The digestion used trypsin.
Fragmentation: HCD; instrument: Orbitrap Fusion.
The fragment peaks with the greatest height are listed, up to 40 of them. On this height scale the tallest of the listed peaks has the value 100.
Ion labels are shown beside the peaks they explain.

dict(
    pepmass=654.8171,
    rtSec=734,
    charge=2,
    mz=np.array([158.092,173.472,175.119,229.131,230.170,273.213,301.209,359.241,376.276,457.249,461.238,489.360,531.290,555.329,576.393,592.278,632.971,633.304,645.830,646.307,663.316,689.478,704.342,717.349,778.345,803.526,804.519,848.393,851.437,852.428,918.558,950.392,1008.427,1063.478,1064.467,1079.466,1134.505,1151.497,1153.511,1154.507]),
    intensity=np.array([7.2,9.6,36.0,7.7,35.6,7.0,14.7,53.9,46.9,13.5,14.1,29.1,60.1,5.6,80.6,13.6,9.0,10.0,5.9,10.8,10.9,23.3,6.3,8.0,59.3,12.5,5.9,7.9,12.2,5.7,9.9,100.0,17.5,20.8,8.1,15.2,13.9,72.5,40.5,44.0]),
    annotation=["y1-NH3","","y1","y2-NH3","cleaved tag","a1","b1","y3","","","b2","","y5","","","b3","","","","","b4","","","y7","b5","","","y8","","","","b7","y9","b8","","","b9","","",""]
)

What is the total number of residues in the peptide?
10 residues long.

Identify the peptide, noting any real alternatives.
[TMT6plex]-AC[Carbamidomethyl]MAN[Deamidated]GDLAR, probability 0.99

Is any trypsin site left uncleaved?
Count: 0.